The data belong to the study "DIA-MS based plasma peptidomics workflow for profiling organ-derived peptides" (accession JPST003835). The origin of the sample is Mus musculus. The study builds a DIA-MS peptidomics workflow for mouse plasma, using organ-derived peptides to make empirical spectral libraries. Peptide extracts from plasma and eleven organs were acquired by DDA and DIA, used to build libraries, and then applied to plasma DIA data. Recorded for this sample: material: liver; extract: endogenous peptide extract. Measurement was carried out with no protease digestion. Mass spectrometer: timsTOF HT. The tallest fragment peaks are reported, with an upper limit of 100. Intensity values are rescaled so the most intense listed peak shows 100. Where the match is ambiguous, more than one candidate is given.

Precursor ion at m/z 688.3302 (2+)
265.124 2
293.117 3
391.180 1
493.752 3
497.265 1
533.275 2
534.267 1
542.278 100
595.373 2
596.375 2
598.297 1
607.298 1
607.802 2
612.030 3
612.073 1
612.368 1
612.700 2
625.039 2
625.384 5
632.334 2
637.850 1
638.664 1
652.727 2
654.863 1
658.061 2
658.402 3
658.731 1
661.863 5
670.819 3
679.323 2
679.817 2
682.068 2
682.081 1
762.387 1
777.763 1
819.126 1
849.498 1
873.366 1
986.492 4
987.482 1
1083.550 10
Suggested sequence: YEPPQEEKRAE
Match probability: 0.90
Competing matches: none
Formula: C59H90N16O22 | Calculated mass: 1374.6416 Da | Error: +3.1 ppm | Matched intensity: 71% | Backbone bonds with an ion: 4 of 10 | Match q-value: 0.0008 | Taxon: Mus musculus | Precursor neutral mass: 1374.646 Da
Peak assignments: 265.124 is a2+, 293.117 is b2+, 493.752 is y8++, 533.275 is y9-H2O++, 542.278 is y9++, 598.297 is y10-NH3++, 632.334 is y5+, 679.323 is p-H2O++, 679.817 is p-NH3++, 873.366 is b7+, 986.492 is y8+, 1083.550 is y9+